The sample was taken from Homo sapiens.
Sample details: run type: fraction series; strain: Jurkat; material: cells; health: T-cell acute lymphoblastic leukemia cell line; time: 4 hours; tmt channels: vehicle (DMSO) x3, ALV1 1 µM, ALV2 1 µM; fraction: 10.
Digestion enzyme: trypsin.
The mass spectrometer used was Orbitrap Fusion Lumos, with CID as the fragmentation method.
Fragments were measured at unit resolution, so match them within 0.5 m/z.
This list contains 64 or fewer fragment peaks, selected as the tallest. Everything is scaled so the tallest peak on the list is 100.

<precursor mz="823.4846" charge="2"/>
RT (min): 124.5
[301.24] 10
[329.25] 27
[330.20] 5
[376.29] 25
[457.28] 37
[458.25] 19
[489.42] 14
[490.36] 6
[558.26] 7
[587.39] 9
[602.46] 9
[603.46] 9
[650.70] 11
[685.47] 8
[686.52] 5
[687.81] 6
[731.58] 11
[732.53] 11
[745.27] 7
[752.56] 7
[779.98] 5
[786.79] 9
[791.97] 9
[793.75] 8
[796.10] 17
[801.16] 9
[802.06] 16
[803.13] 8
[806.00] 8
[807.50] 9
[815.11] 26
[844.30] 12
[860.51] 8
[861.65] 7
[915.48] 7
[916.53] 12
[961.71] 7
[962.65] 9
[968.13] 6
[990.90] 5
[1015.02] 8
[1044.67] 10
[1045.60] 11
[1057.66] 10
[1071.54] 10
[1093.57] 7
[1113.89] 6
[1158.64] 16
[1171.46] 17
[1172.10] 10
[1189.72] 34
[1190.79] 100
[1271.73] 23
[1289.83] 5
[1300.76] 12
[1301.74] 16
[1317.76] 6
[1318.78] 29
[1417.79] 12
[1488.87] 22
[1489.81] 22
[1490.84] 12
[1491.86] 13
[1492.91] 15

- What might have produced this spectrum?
  [TMT6plex]-VQPMTEELLK[TMT6plex] (99%)

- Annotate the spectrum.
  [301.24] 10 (a1)
[329.25] 27 (b1)
[330.20] 5 (none)
[376.29] 25 (y1)
[457.28] 37 (b2)
[458.25] 19 (none)
[489.42] 14 (y2)
[490.36] 6 (y2 isotope)
[558.26] 7 (none)
[587.39] 9 (none)
[602.46] 9 (y3)
[603.46] 9 (none)
[650.70] 11 (none)
[685.47] 8 (b4)
[686.52] 5 (none)
[687.81] 6 (none)
[731.58] 11 (y4)
[732.53] 11 (none)
[745.27] 7 (none)
[752.56] 7 (none)
[779.98] 5 (none)
[786.79] 9 (none)
[791.97] 9 (none)
[793.75] 8 (none)
[796.10] 17 (none)
[801.16] 9 (none)
[802.06] 16 (none)
[803.13] 8 (none)
[806.00] 8 (none)
[807.50] 9 (none)
[815.11] 26 (none)
[844.30] 12 (none)
[860.51] 8 (y5)
[861.65] 7 (none)
[915.48] 7 (b6)
[916.53] 12 (none)
[961.71] 7 (y6)
[962.65] 9 (none)
[968.13] 6 (none)
[990.90] 5 (none)
[1015.02] 8 (none)
[1044.67] 10 (b7)
[1045.60] 11 (none)
[1057.66] 10 (none)
[1071.54] 10 (none)
[1093.57] 7 (none)
[1113.89] 6 (none)
[1158.64] 16 (none)
[1171.46] 17 (none)
[1172.10] 10 (none)
[1189.72] 34 (y8)
[1190.79] 100 (none)
[1271.73] 23 (none)
[1289.83] 5 (none)
[1300.76] 12 (y9-17)
[1301.74] 16 (none)
[1317.76] 6 (y9)
[1318.78] 29 (none)
[1417.79] 12 (none)
[1488.87] 22 (none)
[1489.81] 22 (none)
[1490.84] 12 (none)
[1491.86] 13 (none)
[1492.91] 15 (none)

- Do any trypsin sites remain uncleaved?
  No missed sites.

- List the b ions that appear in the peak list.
  b1, b2, b4, b6 and b7.

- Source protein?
  Myomegalin (PDE4DIP, Q5VU43), residues 211 to 220.

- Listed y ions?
  y1, y2, y3, y4, y5, y6, y8 and y9.